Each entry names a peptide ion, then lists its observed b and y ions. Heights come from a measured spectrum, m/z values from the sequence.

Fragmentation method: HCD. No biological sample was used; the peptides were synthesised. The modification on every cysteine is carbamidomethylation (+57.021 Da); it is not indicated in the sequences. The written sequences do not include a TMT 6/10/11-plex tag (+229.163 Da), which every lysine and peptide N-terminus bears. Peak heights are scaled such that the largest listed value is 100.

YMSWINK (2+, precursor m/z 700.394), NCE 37
376.276 100 y1
393.234 70 b1
490.319 62 y2
524.274 49 b2
603.403 45 y3
611.306 60 b3
789.482 26 y4
797.385 47 b4
876.514 32 y5
910.469 28 b5
1007.555 28 y6

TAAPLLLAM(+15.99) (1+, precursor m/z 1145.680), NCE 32
166.053 2 y1
237.090 3 y2
331.218 11 b1
350.174 3 y3
402.255 31 b2
463.258 2 y4
473.292 100 b3
570.345 11 b4
673.395 10 y6
683.429 70 b5
744.432 2 y7
796.513 96 b6
909.597 67 b7
980.634 33 b8

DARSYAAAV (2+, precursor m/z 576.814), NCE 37
118.086 28 y1
189.123 50 y2
260.160 4 y3
330.187 19 b4²⁺
331.198 2 y4
345.197 52 b1
411.719 24 b5²⁺
416.234 7 b2
447.238 60 b6²⁺
482.756 100 b7²⁺
518.275 78 b8²⁺
572.335 4 b3
659.367 1 b4
737.394 2 y7
808.431 62 y8
822.431 3 b5
893.468 7 b6
964.505 10 b7
1035.542 4 b8

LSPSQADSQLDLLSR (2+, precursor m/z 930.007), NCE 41
175.119 39 y1
262.151 11 y2
343.254 66 b1
375.235 9 y3
430.286 51 b2
488.319 100 y4
527.339 1 b3
603.346 9 y5
614.371 13 b4
716.430 5 y6
742.430 18 b5
813.467 9 b6
844.489 4 y7
928.494 23 b7
931.521 58 y8
1015.526 7 b8
1046.548 8 y9
1117.585 8 y10
1143.584 6 b9
1245.643 3 y11
1256.668 2 b10
1332.675 5 y12
1371.695 8 b11
1429.728 13 y13
1516.760 9 y14

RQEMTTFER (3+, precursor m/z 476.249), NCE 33
175.119 100 y1
193.639 16 b1²⁺
226.119 3 y3²⁺
257.669 11 b2²⁺
276.642 3 y4²⁺
304.162 8 y2
322.190 59 b3²⁺
327.166 2 y5²⁺
386.271 7 b1
387.710 11 b4²⁺
438.234 14 b5²⁺
451.230 26 y3
488.758 47 b6²⁺
552.278 32 y4
562.292 30 b7²⁺
626.813 51 b8²⁺
643.372 1 b3
653.325 32 y5
784.366 14 y6
913.408 4 y7
976.508 2 b6
1041.467 3 y8
1123.577 1 b7

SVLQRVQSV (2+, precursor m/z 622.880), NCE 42
118.086 13 y1
205.118 18 y2
317.202 48 b1
333.177 7 y3
407.261 48 b5²⁺
416.271 84 b2
456.795 5 b6²⁺
520.824 19 b7²⁺
529.355 100 b3
564.340 15 b8²⁺
588.346 11 y5
657.413 36 b4
716.405 15 y6
829.489 25 y7
912.583 3 b6
928.557 16 y8
1040.641 3 b7

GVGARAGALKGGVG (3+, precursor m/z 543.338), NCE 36
175.108 23 y2
287.192 24 b1
289.151 8 y4
335.714 100 b5²⁺
380.250 6 y6²⁺
386.260 48 b2
399.743 10 b7²⁺
435.261 12 b8²⁺
443.282 33 b3
444.279 10 y8²⁺
491.803 12 b9²⁺
514.319 45 b4
621.878 32 y12²⁺
646.409 50 y5
670.432 7 b10²⁺
671.412 18 y13²⁺
698.943 17 b11²⁺
759.493 26 y6
830.530 12 y7
887.551 21 y8
958.588 21 y9
982.600 6 b9

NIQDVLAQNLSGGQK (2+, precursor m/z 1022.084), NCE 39
344.213 68 b1
376.276 34 y1
457.297 29 b2
504.334 9 y2
561.356 14 y3
585.356 20 b3
618.377 26 y4
700.383 100 b4
705.409 28 y5
799.451 36 b5
818.493 11 y6
912.535 20 b6
932.536 12 y7
983.572 12 b7
1060.595 7 y8
1111.631 5 b8
1131.632 10 y9
1225.674 4 b9
1244.716 5 y10
1338.758 1 b10
1343.784 3 y11
1458.811 1 y12

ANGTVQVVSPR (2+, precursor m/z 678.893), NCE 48
175.119 51 y1
272.172 53 y2
301.207 42 b1
359.204 19 y3
415.250 28 b2
458.272 15 y4
472.272 27 b3
557.341 23 y5
573.319 100 b4
672.388 55 b5
685.399 3 y6
800.446 33 b6
899.515 8 b7
942.537 3 y9
1056.580 2 y10

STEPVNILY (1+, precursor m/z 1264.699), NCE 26
317.202 3 b1
418.250 5 b2
547.292 58 b3
644.345 6 b4
718.413 12 y6
743.414 34 b5
847.456 1 y7
857.457 53 b6
948.504 1 y8
970.541 100 b7
1083.625 86 b8

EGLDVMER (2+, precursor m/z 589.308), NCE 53
175.119 84 y1
304.162 8 y2
359.213 25 b1
416.234 33 b2
435.202 5 y3
529.318 21 b3
534.270 22 y4
644.345 100 b4
649.297 2 y5
743.414 3 b5
819.403 2 y7

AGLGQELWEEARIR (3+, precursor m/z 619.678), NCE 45
175.119 74 y1
222.656 2 y3²⁺
258.174 24 y4²⁺
288.203 24 y2
301.207 30 b1
322.696 11 y5²⁺
358.229 71 b2
387.217 3 y6²⁺
471.313 93 b3
480.257 7 y7²⁺
515.341 15 y4
528.334 93 b4
536.799 7 y8²⁺
601.320 2 y9²⁺
644.384 11 y5
656.393 100 b5
693.860 3 y11²⁺
750.402 3 y12²⁺
773.426 15 y6
778.913 4 y13²⁺
785.435 88 b6
898.520 17 b7
959.506 13 y7
1072.590 5 y8
1084.599 2 b8
1201.632 3 y9
1213.641 2 b9
1386.712 3 y11
1413.721 1 b11

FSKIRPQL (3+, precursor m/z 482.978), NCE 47
132.102 9 y1
260.160 4 y2
357.213 16 y3
377.239 24 b1
411.268 100 b3²⁺
464.271 15 b2
467.810 20 b4²⁺
513.314 8 y4
535.848 3 y7²⁺
594.387 4 b6²⁺
626.398 6 y5
1070.688 1 y7